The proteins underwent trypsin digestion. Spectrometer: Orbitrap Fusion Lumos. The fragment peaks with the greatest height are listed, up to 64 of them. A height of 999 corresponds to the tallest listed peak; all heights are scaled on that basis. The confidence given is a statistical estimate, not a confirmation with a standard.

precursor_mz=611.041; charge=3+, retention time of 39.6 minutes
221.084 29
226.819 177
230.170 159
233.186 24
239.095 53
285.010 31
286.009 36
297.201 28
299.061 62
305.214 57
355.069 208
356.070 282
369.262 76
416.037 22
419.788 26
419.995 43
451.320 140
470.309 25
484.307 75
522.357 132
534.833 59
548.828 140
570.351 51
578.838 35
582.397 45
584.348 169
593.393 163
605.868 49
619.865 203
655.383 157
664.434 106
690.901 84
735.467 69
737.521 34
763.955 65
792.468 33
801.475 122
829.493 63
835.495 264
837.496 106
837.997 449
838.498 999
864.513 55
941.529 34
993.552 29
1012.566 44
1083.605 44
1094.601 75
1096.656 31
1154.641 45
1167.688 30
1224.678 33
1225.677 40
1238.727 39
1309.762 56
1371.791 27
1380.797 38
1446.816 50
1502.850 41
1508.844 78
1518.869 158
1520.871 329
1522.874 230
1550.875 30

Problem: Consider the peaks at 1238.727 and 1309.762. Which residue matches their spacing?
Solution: The interval measures 71.035 and matches alanine (A), residue mass 71.037.

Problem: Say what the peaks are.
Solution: 297.201 y3^2, 305.214 intact tag, 369.262 b1^2, 419.788 b2^2, 451.320 y1, 484.307 b3^2, 522.357 y2, 548.828 b4^2, 584.348 b5^2, 593.393 y3, 619.865 b6^2, 655.383 b7^2, 664.434 y4, 690.901 b8^2, 735.467 y5, 737.521 b1, 864.513 y6, 993.552 y7, 1094.601 y8, 1096.656 b4, 1167.688 b5, 1238.727 b6, 1309.762 b7, 1380.797 b8

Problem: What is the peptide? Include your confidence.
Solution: [TMTpro]-K[TMTpro]TEEAAAAK[TMTpro]
Reliability: 0.99